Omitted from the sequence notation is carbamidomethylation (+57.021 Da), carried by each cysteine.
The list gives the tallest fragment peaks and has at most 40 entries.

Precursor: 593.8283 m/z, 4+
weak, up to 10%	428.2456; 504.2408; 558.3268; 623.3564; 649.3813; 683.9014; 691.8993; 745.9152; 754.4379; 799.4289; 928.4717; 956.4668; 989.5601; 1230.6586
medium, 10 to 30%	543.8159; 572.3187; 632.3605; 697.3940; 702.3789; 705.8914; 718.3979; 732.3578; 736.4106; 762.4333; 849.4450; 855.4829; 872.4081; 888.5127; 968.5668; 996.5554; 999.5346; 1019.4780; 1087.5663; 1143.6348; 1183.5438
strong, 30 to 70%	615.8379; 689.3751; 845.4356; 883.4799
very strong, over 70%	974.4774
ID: VGLKNP[Oxidation]NRPIASFIFSGPTGVGK
Certainty: very low
Competing matches: VGLKNPNRP[Oxidation]IASFIFSGPTGVGK (very low)
Localization is not certain.
Precursor neutral mass: 2371.284 Da
Annotated peaks for the leading candidate:
y6 558.3268
b12-H2O++ 623.3564
b12++ 632.3605
b13-NH3++ 697.3940
y8 702.3789
b13++ 705.8914
b14++ 762.4333
y9 849.4450

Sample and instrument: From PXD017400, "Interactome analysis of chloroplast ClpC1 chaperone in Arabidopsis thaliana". Species: Arabidopsis thaliana. Sample conditions: material: rosette leaf, StrepTactin affinity eluate. The proteins were cleaved with trypsin. MS used: Q Exactive.